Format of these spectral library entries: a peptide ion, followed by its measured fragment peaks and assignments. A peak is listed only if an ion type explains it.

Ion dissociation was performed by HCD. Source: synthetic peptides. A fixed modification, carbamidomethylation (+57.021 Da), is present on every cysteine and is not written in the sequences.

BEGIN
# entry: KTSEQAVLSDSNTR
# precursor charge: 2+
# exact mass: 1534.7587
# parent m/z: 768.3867
mass/charge,Height (%),ion
230.151,15,b2
446.220,13,b4
477.238,47,y4
574.280,10,b5
592.269,12,y5
645.318,20,b6
679.296,52,y6
695.323,8,y13-H2O++
727.368,8,b7-NH3
744.381,37,b7
759.382,79,parent-H2O++
759.884,100,parent-NH3++
792.387,66,y7
857.472,26,b8
891.457,30,y8
962.487,46,y9
1059.532,27,b10
1090.549,24,y10
1219.581,12,y11
1306.622,32,y12
1407.672,34,y13
END
Confidence: 99%

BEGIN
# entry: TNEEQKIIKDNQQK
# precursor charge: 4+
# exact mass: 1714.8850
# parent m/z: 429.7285
mass/charge,Height (%),ion
129.102,100,y1-H2O
130.087,15,y1-NH3
147.113,22,y1
198.088,7,b2-H2O
199.072,16,b2-NH3
216.098,59,b2
226.082,7,internal NE-H2O
244.093,8,internal NE
257.161,12,y2-H2O
258.145,12,y2-NH3
275.172,9,y2
372.186,10,y6-NH3++
380.701,28,y6++
386.206,10,y3-NH3
437.243,36,y7++
493.786,27,y8++
500.938,6,y12+++
517.273,23,y4
538.953,9,y13+++
557.833,19,y9++
612.856,8,y10-H2O++
613.352,19,y10-NH3++
615.272,12,y5-NH3
621.864,10,y10++
632.300,53,y5
677.380,16,y11-H2O++
686.383,15,y11++
742.389,10,y6-H2O
743.373,12,y6-NH3
750.909,10,y12++
760.395,48,y6
873.480,22,y7
986.567,9,y8
END
Confidence: 99%

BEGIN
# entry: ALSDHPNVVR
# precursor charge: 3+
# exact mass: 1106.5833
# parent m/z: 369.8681
mass/charge,Height (%),ion
110.071,3,imm. H
157.133,28,a2
175.119,2,y1
185.128,8,b2
292.679,4,y5++
322.115,3,internal SDH-H2O
340.125,8,internal SDH
346.189,2,y9+++
363.865,5,parent-H2O+++
418.721,3,y7++
453.233,9,y8-H2O++
462.239,100,y8++
487.298,1,y4
509.775,5,y9-H2O++
518.780,17,y9++
584.351,20,y5
721.406,1,y6
END
Confidence: 99%

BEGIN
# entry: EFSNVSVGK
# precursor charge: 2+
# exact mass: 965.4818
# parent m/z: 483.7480
mass/charge,Height (%),ion
120.081,22,imm. F
129.102,20,y1-H2O
147.113,16,y1
186.123,7,y2-H2O
187.108,8,y2-NH3
204.134,100,y2
249.123,32,a2
259.107,16,b2-H2O
277.118,9,b2
303.202,20,y3
337.180,6,y7-NH3++
345.692,14,y7++
346.139,7,b3-H2O
390.234,68,y4
460.183,23,b4-H2O
489.302,26,y5
559.251,36,b5-H2O
603.346,20,y6
646.285,9,b6-H2O
673.349,8,y7-NH3
690.378,63,y7
819.435,6,y8-H2O
END
Confidence: 99%